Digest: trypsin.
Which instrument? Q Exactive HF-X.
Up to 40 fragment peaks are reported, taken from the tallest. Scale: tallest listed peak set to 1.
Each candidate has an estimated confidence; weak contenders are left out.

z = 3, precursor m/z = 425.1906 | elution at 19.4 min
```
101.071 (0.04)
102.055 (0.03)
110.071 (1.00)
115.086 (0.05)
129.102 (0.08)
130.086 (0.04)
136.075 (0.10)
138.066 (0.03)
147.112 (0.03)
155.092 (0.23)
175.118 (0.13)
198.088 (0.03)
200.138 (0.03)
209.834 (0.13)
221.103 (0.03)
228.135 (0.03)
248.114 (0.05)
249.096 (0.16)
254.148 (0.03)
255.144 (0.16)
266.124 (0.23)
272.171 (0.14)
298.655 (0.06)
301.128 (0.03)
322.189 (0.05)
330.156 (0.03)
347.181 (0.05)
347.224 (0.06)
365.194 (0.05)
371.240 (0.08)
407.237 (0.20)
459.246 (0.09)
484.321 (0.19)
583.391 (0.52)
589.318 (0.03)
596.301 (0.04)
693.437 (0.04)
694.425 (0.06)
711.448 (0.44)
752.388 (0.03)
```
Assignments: y1 +R = 175.12, y2 +F = 322.19, y3 +H = 459.25, y4 +H = 596.30, y4^2 = 298.66, y6 +GV = 752.39, imm E = 102.06, imm H = 110.07
Peptide matches:
* MNM[Oxidation]EGVHHFR, likely, 70%
* M[Oxidation]NMEGVHHFR, unlikely, 30%
Looks chimeric with: HQVIVPR (2+), giving b2 = 266.12, y2 = 272.17, b3 = 365.19, y3 = 371.24, y4 = 484.32, y5 = 583.39, y6 = 711.45